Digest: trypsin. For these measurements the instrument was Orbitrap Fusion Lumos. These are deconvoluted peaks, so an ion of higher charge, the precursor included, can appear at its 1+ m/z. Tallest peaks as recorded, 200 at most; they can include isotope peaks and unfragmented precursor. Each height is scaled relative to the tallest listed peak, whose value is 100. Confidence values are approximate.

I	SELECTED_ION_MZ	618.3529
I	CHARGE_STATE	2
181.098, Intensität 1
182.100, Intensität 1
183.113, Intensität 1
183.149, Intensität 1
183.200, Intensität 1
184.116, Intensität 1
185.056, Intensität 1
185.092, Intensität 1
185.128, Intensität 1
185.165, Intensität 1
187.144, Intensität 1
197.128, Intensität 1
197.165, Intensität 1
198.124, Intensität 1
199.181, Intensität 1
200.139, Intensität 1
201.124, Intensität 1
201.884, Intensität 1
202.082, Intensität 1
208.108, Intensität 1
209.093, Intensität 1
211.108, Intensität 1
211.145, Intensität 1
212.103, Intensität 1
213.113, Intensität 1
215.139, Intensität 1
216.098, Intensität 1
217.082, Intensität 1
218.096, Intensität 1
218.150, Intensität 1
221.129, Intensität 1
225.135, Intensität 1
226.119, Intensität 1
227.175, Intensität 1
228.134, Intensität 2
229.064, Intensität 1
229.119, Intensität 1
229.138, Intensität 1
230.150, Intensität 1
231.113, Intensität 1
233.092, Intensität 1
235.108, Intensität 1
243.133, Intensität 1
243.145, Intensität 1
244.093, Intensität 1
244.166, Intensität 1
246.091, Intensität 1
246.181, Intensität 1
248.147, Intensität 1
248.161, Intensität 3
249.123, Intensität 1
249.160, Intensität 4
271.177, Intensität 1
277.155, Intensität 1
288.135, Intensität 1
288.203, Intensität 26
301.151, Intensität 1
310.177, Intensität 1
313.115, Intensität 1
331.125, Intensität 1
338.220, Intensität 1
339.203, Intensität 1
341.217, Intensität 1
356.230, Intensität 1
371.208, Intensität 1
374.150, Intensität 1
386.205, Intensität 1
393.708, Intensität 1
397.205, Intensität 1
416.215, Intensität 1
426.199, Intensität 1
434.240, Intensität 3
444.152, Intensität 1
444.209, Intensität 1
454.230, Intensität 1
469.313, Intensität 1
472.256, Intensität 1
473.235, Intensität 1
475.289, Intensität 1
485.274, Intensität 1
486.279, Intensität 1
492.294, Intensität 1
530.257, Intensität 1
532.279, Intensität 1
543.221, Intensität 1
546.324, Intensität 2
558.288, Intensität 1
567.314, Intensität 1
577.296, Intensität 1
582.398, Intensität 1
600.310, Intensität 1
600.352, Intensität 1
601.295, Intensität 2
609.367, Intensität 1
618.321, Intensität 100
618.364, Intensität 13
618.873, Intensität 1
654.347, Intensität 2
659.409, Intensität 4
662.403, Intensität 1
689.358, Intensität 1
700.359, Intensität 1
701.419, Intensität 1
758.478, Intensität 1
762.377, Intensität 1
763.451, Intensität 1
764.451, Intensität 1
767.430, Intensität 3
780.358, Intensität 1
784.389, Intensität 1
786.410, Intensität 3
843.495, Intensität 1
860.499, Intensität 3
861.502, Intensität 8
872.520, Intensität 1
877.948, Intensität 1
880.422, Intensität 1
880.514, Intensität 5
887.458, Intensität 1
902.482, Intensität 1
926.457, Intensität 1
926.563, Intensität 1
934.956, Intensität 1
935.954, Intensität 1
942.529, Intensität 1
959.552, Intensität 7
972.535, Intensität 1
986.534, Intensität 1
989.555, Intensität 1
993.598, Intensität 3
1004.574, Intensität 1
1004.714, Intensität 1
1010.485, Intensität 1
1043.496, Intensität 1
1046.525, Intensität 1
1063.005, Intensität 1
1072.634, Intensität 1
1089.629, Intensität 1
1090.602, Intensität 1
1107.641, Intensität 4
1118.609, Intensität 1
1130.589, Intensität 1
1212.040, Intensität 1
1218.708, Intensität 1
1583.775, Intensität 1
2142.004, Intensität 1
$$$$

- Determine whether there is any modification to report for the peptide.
  No modification to report.

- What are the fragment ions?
  959.55 (y9), 249.16 (a2), 659.41 (y6), 546.32 (y5), 277.16 (b2), 758.48 (y7), 872.52 (y8), 475.29 (y4), 1072.63 (y10), 942.53 (y9-NH3), 577.30 (b5)

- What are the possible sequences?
  YLSNVLASQIK 99%

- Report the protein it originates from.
  Vacuolar protein sorting-associated protein 54 (VPS54, Q12071), residues 658 to 668.